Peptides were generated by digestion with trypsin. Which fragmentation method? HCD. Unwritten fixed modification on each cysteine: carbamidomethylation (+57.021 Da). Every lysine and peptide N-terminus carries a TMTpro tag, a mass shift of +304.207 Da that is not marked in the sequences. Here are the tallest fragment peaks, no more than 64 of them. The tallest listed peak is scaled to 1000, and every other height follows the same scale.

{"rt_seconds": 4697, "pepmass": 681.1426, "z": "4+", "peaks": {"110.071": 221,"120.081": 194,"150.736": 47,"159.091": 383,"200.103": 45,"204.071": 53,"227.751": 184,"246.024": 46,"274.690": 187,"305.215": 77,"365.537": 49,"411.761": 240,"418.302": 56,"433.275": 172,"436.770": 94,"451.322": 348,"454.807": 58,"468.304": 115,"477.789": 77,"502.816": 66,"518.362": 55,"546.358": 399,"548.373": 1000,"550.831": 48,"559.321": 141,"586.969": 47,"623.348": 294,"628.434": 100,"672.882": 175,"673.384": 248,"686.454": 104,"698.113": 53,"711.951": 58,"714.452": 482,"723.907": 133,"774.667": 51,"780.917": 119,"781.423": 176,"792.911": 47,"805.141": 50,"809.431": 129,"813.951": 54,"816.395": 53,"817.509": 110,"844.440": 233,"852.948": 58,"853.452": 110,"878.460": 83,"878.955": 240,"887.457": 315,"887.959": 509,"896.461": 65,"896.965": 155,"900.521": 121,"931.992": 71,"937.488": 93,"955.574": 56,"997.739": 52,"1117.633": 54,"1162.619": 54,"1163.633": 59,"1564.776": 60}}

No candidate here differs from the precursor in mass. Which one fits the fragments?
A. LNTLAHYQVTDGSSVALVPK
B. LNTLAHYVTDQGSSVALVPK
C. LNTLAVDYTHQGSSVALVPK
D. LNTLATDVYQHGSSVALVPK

LNTLAHYQVTDGSSVALVPK, labeled A. Counting the matched b and y ions gives 14 for A, 12 for B, 9 for C and 9 for D.

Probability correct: 99%
Interpreted peaks:
ion	m/z
y1	451.322
y2	548.373
y2++	274.690
b1	418.302
b5	817.509
b6++	477.789
b7	1117.633
b7++	559.321
b8++	623.348
b9++	672.882
b11++	780.917
b12++	809.431
b13++	852.948
b14++	896.461
b13-NH3++	844.440
b14-H2O++	887.457
b14-NH3++	887.959
b15-NH3++	937.488
Imm-H	110.071
whole tag	305.215
b9++ M+1	673.384
b11++ M+1	781.423
b13++ M+1	853.452